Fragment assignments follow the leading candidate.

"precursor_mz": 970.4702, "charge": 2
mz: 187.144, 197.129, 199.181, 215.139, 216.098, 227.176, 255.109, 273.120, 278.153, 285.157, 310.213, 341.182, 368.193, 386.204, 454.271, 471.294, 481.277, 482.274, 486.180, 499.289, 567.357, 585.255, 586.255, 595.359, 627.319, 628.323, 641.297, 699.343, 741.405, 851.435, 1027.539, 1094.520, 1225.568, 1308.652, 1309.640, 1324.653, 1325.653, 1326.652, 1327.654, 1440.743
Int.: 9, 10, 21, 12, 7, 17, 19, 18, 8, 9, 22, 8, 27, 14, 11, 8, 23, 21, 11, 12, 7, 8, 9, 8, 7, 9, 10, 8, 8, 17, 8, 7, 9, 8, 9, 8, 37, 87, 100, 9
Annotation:
m/z 278.153: y_2
m/z 641.297: y_5
m/z 851.435: y_7
m/z 1094.520: y_9
m/z 1225.568: y_10
m/z 215.139: b_2
m/z 197.129: b_2-H2O
m/z 310.213: b_3-H2O
m/z 187.144: a_2
Assignment: LTIMQQMDQPIAEYMK - 90%
Mods: none
Theoretical neutral mass: 1938.9253 Da
Intensity explained: 16%
Bond coverage: 6 of 15
Order taken from the database: L1-T2, I3-Q6, D8-Q9, P10-I11, A12-Y14, M15-K16

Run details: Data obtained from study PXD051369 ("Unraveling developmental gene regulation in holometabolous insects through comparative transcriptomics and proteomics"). The sample was sourced from Bombyx mori. Conditions of this sample: material: whole animal; time: egg, freshly laid (white); stage: egg. Digestion protease: trypsin. Which instrument and fragmentation? Orbitrap Exploris 480 and HCD.